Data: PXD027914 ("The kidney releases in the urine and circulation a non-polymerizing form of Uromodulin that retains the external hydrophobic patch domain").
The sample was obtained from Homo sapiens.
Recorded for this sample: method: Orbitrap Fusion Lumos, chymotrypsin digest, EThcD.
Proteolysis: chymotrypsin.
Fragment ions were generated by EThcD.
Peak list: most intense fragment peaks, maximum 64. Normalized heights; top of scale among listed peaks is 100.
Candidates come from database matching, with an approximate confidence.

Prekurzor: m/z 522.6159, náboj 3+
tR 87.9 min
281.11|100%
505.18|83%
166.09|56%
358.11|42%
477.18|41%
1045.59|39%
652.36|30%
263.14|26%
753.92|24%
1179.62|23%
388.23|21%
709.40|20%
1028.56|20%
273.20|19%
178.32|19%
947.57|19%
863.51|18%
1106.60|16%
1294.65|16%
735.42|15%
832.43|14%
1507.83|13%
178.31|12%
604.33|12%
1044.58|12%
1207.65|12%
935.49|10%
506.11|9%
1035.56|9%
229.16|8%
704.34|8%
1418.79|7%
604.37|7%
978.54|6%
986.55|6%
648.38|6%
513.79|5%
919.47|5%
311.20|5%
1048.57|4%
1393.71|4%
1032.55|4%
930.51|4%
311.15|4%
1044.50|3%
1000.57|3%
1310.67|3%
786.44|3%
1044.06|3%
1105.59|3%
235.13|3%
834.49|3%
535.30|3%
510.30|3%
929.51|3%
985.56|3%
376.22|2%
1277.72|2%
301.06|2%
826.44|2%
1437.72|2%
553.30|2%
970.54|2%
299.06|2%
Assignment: RVDFISKDGATIPF
Assignment confidence: 99%
Lower-ranked matches: none found
Chemical formula: C72H112N18O21; Error: +0.6 ppm; Bond coverage: 13 of 13; Protein: Cadherin-related family member 2 (CDHR2, Q9BYE9); Location: 970-983; Measured neutral mass: 1564.826 Da; Order not fixed by the main ion series: none
Peak identities:
281.11|100% <?>
505.18|83% <?>
166.09|56% <y1>
358.11|42% <?>
477.18|41% <?>
1045.59|39% <?>
652.36|30% <b12++>
263.14|26% <y2>
753.92|24% <?>
1179.62|23% <z11>
388.23|21% <c3>
709.40|20% <c13++>
1028.56|20% <?>
273.20|19% <c2>
178.32|19% <?>
947.57|19% <?>
863.51|18% <c7>
1106.60|16% <c10>
1294.65|16% <z12>
735.42|15% <c6>
832.43|14% <z8>
1507.83|13% <?>
178.31|12% <?>
604.33|12% <c11++>
1044.58|12% <?>
1207.65|12% <c11>
935.49|10% <y9>
506.11|9% <?>
1035.56|9% <c9>
229.16|8% <?>
704.34|8% <z7>
1418.79|7% <?>
604.37|7% <?>
978.54|6% <c8>
986.55|6% <?>
648.38|6% <c5>
513.79|5% <?>
919.47|5% <z9>
311.20|5% <?>
1048.57|4% <y10>
1393.71|4% <z13>
1032.55|4% <z10>
930.51|4% <?>
311.15|4% <?>
1044.50|3% <?>
1000.57|3% <?>
1310.67|3% <y12>
786.44|3% <?>
1044.06|3% <?>
1105.59|3% <c10-H>
235.13|3% <?>
834.49|3% <?>
535.30|3% <c4>
510.30|3% <?>
929.51|3% <?>
985.56|3% <?>
376.22|2% <y3>
1277.72|2% <?>
301.06|2% <?>
826.44|2% <?>
1437.72|2% <?>
553.30|2% <?>
970.54|2% <?>
299.06|2% <?>